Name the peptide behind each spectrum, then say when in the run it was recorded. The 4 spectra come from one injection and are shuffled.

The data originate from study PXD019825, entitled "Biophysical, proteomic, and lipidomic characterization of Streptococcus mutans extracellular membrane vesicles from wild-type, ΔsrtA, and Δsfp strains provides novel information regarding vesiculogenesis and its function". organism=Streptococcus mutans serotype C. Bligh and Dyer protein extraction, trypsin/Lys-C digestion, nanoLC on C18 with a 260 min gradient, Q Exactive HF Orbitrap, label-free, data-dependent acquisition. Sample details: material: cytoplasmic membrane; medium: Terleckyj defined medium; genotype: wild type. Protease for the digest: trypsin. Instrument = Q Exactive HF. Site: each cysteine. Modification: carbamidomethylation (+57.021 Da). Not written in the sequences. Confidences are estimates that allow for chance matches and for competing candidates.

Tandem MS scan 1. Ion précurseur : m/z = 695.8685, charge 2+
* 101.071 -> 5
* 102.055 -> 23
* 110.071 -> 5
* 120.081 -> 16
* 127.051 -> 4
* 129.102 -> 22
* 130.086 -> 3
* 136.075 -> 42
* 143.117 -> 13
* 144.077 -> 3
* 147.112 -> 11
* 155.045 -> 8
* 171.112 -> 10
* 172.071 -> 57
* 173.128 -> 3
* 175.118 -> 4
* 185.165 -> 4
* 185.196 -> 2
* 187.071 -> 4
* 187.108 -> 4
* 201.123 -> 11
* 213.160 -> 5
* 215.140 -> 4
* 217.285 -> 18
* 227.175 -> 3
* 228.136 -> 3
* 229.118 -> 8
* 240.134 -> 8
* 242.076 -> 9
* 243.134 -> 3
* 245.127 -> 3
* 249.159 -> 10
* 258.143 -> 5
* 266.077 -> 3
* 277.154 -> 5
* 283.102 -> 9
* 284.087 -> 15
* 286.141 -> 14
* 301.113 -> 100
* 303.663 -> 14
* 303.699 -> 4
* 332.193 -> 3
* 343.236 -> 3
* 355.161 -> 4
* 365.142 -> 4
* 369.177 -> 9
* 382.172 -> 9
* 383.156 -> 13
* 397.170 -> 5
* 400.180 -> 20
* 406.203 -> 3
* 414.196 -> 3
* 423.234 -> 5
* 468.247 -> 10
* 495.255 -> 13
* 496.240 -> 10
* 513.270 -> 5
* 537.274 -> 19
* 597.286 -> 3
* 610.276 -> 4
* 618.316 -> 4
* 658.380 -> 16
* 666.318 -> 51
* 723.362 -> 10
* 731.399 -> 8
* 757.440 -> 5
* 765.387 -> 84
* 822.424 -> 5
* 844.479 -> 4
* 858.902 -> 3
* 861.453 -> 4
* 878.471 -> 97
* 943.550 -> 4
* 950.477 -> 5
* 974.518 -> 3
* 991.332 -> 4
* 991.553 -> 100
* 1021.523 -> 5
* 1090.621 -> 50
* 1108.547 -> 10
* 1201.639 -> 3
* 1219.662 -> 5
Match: NGEVLLVENTRF, 99%
Peak assignments: y3 +TRF (423.234), y4 +N (537.274), y5 +E (666.318), y6 +V (765.387), y7 +L (878.471), y8 +L (991.553), y9 +V (1090.621), y10 +E (1219.662), b2 +NG (172.071), b3 +E (301.113), b4 +V (400.180), b5 +L (513.270), y3-NH3 (406.203), y8-NH3 (974.518), b2-NH3 (155.045), b3-H2O (283.102), b3-NH3 (284.087), b4-H2O (382.172), b4-NH3 (383.156), b5-H2O (495.255), b5-NH3 (496.240), a2 (144.077), internal VL-CO (185.165), internal GE (187.071), internal EV-CO (201.123), internal VL (213.160), internal LL (227.175), internal EV (229.118), internal GEV (286.141), imm E (102.055), imm F (120.081)
tR = 74.4 min

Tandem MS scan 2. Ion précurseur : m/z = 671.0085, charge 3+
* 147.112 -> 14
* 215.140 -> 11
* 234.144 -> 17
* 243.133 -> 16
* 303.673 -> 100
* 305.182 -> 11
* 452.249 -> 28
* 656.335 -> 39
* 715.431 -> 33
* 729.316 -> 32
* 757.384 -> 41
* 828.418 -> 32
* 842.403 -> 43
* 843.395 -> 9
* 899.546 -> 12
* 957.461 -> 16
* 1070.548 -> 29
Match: WAADGVEIVLEATGFFASK, 99%
Peak assignments: y1 +K (147.112), y2 +S (234.144), y3 +A (305.182), y4 +F (452.249), y6 +GF (656.335), y7 +T (757.384), y8 +A (828.418), y9 +E (957.461), y10 +L (1070.548), b7 (729.316), b8 +I (842.403), internal EI-CO (215.140), internal EI (243.133)
tR = 151.0 min

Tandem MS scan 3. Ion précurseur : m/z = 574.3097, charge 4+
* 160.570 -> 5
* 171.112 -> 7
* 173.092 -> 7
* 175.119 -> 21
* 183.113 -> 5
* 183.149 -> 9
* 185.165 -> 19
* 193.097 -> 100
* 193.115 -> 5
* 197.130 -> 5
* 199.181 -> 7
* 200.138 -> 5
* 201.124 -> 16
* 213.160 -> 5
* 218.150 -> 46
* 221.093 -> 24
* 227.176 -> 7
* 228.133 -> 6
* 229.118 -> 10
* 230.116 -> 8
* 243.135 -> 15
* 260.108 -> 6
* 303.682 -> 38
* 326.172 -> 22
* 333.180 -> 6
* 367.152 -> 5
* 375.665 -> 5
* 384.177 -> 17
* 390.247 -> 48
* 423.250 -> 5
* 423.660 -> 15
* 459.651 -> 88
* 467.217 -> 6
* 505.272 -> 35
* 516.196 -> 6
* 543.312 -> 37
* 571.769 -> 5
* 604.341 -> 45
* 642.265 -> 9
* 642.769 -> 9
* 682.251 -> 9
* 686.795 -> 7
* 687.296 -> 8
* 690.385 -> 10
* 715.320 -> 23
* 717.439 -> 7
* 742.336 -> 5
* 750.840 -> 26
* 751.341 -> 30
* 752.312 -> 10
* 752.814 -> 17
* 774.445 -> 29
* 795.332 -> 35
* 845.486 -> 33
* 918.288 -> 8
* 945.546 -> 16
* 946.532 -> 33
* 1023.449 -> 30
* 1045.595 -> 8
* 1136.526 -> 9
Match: SNDNHNIVELLVTAGIVN(deam)SKR, 98%
Peak assignments: y1 +R (175.119), y3 +SK (390.247), y4 +N(deam) (505.272), y5 +V (604.341), y7 +GI (774.445), y8 +A (845.486), y8 2+ (423.250), y9 +T (946.532), y10 +V (1045.595), b6 (682.251), b7 +I (795.332), b9 +VE (1023.449), b10 +L (1136.526), internal TAG (230.116)
tR = 96.4 min

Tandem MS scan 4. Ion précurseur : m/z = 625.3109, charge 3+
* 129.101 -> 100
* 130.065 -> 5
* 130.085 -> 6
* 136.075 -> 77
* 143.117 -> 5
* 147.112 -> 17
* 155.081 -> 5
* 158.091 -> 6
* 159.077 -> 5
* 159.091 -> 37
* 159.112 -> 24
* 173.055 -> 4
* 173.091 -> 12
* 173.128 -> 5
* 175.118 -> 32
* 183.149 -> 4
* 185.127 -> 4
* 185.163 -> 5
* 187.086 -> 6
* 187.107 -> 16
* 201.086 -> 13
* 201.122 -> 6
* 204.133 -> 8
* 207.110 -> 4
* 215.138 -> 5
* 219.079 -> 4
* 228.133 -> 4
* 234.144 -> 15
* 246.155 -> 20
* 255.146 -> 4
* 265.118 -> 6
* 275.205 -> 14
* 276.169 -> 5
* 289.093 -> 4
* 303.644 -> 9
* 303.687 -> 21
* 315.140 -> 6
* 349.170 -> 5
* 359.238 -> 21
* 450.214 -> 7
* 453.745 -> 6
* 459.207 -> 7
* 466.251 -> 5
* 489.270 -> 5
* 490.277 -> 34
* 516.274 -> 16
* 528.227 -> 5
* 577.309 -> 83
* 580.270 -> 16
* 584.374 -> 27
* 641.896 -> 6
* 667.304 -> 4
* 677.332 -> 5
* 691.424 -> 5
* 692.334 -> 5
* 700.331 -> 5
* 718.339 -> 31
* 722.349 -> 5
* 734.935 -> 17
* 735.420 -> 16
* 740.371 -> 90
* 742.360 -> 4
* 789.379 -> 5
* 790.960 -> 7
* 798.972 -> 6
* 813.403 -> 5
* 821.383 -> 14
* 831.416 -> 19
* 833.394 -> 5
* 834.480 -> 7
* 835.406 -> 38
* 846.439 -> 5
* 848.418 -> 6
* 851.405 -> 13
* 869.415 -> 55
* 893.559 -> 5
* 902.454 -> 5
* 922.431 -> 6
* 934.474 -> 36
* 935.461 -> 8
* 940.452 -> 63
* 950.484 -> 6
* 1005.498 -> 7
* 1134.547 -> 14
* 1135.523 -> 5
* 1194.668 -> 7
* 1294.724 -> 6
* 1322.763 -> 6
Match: FKICGATGVAEYSMIAR, 98%
Peak assignments: y1 +R (175.118), y2 +A (246.155), y3 +I (359.238), y4 +M (490.277), y5 +S (577.309), y6 +Y (740.371), y7 +E (869.415), y8 +A (940.452), b2 +FK (276.169), b8 (835.406), b9 +V (934.474), b11 +AE (1134.547), y1-NH3 (158.091), y7-H2O (851.405), y8-H2O (922.431), internal AT-H2O (155.081), internal TG (159.077), internal AT (173.091), internal IA (185.127), internal AE (201.086), internal SM (219.079), internal GVA (228.133), internal CGA (289.093), imm Y (136.075)
tR = 70.1 min